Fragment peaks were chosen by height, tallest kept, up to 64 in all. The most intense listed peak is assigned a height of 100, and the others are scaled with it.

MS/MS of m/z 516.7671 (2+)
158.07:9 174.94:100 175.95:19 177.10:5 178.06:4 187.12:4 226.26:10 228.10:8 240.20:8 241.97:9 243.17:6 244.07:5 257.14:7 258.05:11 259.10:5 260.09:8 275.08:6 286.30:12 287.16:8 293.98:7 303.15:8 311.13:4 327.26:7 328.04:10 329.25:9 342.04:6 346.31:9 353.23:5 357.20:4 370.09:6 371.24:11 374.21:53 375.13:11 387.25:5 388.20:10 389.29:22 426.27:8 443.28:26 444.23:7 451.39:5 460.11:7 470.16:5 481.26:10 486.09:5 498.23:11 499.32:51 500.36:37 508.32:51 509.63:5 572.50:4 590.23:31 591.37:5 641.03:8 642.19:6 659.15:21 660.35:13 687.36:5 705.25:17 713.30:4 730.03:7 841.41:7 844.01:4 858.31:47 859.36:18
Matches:
- NGRDSEAKR 0.99
Mods: none
Chemical formula: C39H69N17O16
Precursor mass error: +8.5 ppm
Intensity explained: 40%
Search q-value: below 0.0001
From protein: Large ribosomal subunit protein bL27 (rpmA, P0A7M0)
Location: 12-20
Protein's organism: Escherichia coli
Measured neutral mass: 1031.520 Da
Peaks accounted for:
mz,ion
158.07,y1-NH3
174.94,y1
303.15,y2
311.13,b3-NH3
328.04,b3
353.23,y6(2+)
374.21,y3
375.13,y3 iso1
486.09,y4-NH3
590.23,y5
591.37,y5 iso1
659.15,b6
705.25,y6
858.31,b8
859.36,b8 iso1

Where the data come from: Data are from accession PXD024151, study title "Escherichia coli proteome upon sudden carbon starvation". Species: Escherichia coli. Sample conditions: material: cells. Proteins were subjected to digestion with trypsin. MS instrument: LTQ Orbitrap Elite | fragmentation: CID. MS2 resolution: low (0.5 m/z tolerance).